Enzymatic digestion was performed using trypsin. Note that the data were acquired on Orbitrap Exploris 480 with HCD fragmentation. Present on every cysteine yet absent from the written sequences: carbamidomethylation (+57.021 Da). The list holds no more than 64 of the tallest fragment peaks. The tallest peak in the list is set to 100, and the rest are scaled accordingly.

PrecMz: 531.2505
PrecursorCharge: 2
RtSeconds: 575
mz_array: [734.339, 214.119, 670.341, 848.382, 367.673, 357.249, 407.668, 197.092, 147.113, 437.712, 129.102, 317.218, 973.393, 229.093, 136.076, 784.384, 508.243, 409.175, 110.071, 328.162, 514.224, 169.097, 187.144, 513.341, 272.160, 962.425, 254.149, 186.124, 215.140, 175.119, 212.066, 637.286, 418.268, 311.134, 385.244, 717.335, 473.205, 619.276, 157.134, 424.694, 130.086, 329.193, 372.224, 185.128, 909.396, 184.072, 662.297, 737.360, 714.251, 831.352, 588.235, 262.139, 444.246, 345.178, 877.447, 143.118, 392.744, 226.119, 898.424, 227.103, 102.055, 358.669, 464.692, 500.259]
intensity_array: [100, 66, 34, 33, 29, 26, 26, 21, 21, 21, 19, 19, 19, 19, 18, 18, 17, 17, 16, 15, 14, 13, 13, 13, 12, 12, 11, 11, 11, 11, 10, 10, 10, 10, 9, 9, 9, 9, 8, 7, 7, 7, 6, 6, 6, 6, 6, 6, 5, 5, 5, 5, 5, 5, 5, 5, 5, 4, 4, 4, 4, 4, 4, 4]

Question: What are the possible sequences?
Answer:
#1 VNNPEVM(ox)DK (prob. 0.99)

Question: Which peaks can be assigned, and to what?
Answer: 147.113: y1 +K, 262.139: y2 +D, 409.175: y3 +M(ox), 508.243: y4 +V, 637.286: y5 +E, 734.339: y6 +P, 367.673: y6++, 848.382: y7 +N, 424.694: y7++, 962.425: y8 +N, 214.119: b2 +VN, 328.162: b3 +N, 129.102: y1-H2O, 130.086: y1-NH3, 345.178: y3-CH4SO, 444.246: y4-CH4SO, 619.276: y5-H2O, 670.341: y6-CH4SO, 358.669: y6-H2O++, 784.384: y7-CH4SO, 831.352: y7-NH3, 898.424: y8-CH4SO, 473.205: y8-NH3++, 197.092: b2-NH3, 311.134: b3-NH3, 186.124: a2, 227.103: internal PE, 229.093: internal NN, 588.235: internal PEVM(ox)D, 102.055: imm E